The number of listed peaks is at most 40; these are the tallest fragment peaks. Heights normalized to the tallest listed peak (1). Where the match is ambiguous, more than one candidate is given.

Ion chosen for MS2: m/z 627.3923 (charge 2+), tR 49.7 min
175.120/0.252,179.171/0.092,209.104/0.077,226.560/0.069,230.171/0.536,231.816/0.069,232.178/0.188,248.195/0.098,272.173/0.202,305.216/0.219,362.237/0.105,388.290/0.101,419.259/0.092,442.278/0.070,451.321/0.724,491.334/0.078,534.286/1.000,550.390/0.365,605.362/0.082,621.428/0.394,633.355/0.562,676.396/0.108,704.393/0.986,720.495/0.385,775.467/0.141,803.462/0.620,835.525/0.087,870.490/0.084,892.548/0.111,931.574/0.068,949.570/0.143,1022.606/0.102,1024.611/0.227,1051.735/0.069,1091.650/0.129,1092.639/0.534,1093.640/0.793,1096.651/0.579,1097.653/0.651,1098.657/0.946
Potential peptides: {"(tmtpro)-GGDVAVK(tmtpro)": "confident"}
Calculated mass: 1252.7636 Da
Mass error: +5.1 ppm
Taxon: Mus musculus
Fragment annotation: 305.22 (cleaved tag), 362.24 (b1+), 419.26 (b2+), 451.32 (y1+), 534.29 (b3+), 550.39 (y2+), 605.36 (a4+), 621.43 (y3+), 633.36 (b4+), 676.40 (a5+), 704.39 (b5+), 720.50 (y4+), 775.47 (a6+), 803.46 (b6+), 835.53 (y5+), 892.55 (y6+)

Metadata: The biological source of the sample is Mus musculus. Conditions of this sample: run type: fraction series; material: hippocampus; fraction: 40. enzyme=trypsin. Fragmentation was carried out by HCD, with Orbitrap Exploris 480 as the instrument.